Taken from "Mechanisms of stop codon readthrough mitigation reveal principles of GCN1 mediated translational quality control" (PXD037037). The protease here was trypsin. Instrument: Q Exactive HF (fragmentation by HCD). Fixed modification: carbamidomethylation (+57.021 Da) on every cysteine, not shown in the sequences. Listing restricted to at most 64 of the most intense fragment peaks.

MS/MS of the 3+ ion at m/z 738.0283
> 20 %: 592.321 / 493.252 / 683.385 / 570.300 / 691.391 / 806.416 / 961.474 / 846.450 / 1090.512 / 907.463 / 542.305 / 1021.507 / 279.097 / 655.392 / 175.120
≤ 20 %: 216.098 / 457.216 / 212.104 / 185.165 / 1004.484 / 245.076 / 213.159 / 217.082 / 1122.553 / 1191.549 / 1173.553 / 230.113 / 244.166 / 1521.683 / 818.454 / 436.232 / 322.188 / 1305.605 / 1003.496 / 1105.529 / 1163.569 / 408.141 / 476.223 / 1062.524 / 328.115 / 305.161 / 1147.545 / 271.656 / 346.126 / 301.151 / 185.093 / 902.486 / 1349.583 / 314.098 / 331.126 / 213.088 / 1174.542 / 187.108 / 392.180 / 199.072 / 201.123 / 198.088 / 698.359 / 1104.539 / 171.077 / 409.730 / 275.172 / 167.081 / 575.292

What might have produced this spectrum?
{"GRENIIYDETNTDVVGNFR": "high, 99%"}

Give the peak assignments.
592.32 y5, 493.25 y4, 683.39 b6, 570.30 b5, 691.39 y6, 806.42 y7, 961.47 b8, 846.45 b7, 1090.51 b9, 907.46 y8, 542.31 a5, 1021.51 y9, 279.10 int YD, 655.39 a6, 175.12 y1, 216.10 int TN, 457.22 b4, 1004.48 y9-NH3, 245.08 int DE, 217.08 int TD, 1122.55 y10, 1173.55 b10-H2O, 1521.68 b13, 818.45 a7, 436.23 y3, 322.19 y2, 1305.61 b11, 1003.50 y9-H2O, 1105.53 y10-NH3, 408.14 int YDE, 476.22 y4-NH3, 1062.52 a9, 328.12 int DET-H2O, 305.16 y2-NH3, 346.13 int DET, 331.13 int NTD, 1174.54 b10-NH3, 392.18 int IYD, 199.07 int TD-H2O, 198.09 int TN-H2O, 1104.54 y10-H2O, 575.29 y5-NH3

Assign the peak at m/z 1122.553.
At m/z 1122.553 the ion is y10, which denotes the last 10 residues (TNTDVVGNFR), charge 1+.